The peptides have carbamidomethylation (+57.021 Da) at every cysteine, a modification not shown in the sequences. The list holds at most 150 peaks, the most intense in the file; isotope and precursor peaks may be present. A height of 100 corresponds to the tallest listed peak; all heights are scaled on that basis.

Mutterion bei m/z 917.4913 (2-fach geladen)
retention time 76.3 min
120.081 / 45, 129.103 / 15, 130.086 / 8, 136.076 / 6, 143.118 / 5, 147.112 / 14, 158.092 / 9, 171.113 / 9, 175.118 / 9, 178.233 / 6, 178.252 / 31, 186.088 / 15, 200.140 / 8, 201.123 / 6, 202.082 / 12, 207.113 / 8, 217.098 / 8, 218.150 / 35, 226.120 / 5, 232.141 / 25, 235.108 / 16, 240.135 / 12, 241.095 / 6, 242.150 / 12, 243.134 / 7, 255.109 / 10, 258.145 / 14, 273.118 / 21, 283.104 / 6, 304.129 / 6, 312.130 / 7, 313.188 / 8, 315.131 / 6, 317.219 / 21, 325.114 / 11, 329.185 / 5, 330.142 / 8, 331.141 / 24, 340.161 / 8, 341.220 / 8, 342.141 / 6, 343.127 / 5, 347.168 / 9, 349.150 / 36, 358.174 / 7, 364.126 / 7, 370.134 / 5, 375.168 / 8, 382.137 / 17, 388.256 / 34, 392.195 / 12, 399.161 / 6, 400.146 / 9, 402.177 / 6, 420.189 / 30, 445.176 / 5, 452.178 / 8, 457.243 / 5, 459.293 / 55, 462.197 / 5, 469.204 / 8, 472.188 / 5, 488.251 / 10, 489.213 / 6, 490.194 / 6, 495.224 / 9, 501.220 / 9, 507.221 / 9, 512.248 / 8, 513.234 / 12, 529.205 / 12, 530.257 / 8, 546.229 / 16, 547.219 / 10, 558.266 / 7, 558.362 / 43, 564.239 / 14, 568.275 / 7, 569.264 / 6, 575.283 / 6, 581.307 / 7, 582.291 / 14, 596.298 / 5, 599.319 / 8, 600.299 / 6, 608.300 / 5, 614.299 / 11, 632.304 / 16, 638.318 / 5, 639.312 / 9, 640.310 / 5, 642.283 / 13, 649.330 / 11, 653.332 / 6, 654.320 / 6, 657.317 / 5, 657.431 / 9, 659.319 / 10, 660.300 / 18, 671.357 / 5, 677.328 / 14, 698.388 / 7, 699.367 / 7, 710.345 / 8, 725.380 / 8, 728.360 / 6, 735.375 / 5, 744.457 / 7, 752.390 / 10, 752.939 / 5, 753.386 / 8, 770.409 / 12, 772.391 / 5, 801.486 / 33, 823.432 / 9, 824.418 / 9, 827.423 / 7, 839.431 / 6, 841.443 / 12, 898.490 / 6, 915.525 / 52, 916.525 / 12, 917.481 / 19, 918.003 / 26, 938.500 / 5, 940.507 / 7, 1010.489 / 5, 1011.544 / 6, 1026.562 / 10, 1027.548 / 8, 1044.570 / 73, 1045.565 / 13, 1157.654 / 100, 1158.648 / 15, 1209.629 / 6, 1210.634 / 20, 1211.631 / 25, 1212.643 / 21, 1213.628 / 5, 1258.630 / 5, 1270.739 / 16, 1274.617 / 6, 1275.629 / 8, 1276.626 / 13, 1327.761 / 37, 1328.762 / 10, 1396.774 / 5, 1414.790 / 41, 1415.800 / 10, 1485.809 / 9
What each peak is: 147.112 -> y1, 218.150 -> y2, 317.219 -> y3, 388.256 -> y4, 459.293 -> y5, 558.362 -> y6, 657.431 -> y7, 744.457 -> y8, 801.486 -> y9, 915.525 -> y10, 1044.570 -> y11, 1157.654 -> y12, 1270.739 -> y13, 1327.761 -> y14, 1414.790 -> y15, 235.108 -> b2, 349.150 -> b3, 420.189 -> b4, 507.221 -> b5, 564.239 -> b6, 677.328 -> b7, 1276.626 -> b13, 129.103 -> y1-H2O, 130.086 -> y1-NH3, 200.140 -> y2-H2O, 201.123 -> y2-NH3, 1026.562 -> y11-H2O, 1027.548 -> y11-NH3, 1396.774 -> y15-H2O, 217.098 -> b2-H2O, 331.141 -> b3-H2O, 402.177 -> b4-H2O, 489.213 -> b5-H2O, 490.194 -> b5-NH3, 546.229 -> b6-H2O, 547.219 -> b6-NH3, 659.319 -> b7-H2O, 660.300 -> b7-NH3, 207.113 -> a2, 392.195 -> a4, 649.330 -> a7, 143.118 -> internal GI-CO, 158.092 -> internal NA-CO, 171.113 -> internal GI, 186.088 -> internal NA, 202.082 -> internal SN, 240.135 -> internal SGI-H2O, 242.150 -> internal VAA, 243.134 -> internal LE, 255.109 -> internal SNA-H2O, 258.145 -> internal SGI, 273.118 -> internal SNA, 313.188 -> internal AAVA, 330.142 -> internal NASG, 341.220 -> internal VVAA, 358.174 -> internal NGSV, 120.081 -> F immonium, 916.525 -> y10 iso1, 1045.565 -> y11 iso1, 1158.648 -> y12 iso1, 1328.762 -> y14 iso1, 1415.800 -> y15 iso1
Best match: FSNASGILENGSVVAAVAK
Conf.: 0.99
Chemical formula: C80H132N22O27
Share of listed intensity explained: 60%
Backbone bonds with an ion: 17 of 18
Protein: Copper amine oxidase-like protein (Moth_2343, Q2RG10)
Observed mass: 1832.968 Da
Stretches of unproven order: F1-S2

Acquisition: The sample originates from Moorella thermoacetica ATCC 39073. Experimental condition: strain: ATCC 39073. enzyme=trypsin. Peptides were fragmented with HCD and the spectra were recorded on Orbitrap Fusion Lumos.